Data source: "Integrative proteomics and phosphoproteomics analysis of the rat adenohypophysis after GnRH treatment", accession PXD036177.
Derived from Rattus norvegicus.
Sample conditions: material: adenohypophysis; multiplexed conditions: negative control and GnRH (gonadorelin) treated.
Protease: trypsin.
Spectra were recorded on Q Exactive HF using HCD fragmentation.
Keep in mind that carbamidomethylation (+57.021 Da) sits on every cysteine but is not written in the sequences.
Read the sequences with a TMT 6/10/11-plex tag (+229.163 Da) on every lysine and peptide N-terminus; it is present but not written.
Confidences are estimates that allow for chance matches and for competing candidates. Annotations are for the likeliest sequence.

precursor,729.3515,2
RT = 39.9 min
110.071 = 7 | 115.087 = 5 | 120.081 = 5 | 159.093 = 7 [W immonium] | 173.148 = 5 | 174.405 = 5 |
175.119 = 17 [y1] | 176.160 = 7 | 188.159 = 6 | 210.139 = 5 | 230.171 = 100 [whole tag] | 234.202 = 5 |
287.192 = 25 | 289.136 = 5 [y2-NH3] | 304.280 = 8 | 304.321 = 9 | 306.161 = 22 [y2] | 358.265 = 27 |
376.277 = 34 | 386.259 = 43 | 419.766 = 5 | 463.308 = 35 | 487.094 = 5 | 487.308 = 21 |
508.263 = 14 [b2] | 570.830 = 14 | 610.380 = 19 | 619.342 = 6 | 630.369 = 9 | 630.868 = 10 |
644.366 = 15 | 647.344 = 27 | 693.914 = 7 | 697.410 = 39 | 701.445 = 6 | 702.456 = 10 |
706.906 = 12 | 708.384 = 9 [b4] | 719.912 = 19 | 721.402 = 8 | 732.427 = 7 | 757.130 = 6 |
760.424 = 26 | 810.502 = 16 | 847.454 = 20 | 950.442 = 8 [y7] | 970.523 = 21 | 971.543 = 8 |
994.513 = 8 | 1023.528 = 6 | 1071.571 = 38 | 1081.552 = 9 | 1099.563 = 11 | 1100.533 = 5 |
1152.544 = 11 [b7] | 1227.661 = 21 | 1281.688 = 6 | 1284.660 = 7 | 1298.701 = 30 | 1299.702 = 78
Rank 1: YDVTWEEMR (low, 60%); or another sequence or form (low, 40%)
Probable co-eluting peptide: GVTCLSFSK, charge 2, m/z 728.92; its peaks: y1 376.28, b2 386.26, y2 463.31, b3 487.31, y3 610.38, b4 647.34, y4 697.41, b5 760.42, b6 847.45, y6 970.52, y7 1071.57, b8 1081.55